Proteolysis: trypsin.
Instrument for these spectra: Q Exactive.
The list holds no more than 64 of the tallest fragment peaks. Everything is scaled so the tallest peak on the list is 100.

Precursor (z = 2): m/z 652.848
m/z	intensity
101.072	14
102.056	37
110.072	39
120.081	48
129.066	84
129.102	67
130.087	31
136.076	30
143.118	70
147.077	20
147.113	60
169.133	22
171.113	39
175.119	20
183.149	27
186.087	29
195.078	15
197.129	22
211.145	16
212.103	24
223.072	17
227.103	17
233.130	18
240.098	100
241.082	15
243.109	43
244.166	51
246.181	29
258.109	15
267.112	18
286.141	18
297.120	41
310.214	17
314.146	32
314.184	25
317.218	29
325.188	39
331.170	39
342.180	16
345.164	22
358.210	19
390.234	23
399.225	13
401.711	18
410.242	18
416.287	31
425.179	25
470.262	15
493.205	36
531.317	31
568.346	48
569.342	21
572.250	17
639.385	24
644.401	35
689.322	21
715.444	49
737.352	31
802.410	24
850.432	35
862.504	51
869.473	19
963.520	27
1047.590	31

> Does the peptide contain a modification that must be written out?
No, none.

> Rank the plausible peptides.
AGNVLLTMDGSVK
Estimated confidence: 0.98
Next best: none close

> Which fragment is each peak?
y1 = 147.113 | y2 = 246.181 | y4 = 390.234 | y7 = 737.352 | y8 = 850.432 | y9 = 963.520 | b2 = 129.066 | b3 = 243.109 | b4 = 342.180 | b6 = 568.346 | y1-18 = 129.102 | y1-17 = 130.087 | a2 = 101.072 | a4 = 314.184
Probable second peptide in the scan: EQGQFALDVAVK (2+), giving b2 = 258.109 | y3 = 317.218 | y4 = 416.287 | y5 = 531.317 | y6 = 644.401 | y8 = 862.504 | y10 = 1047.590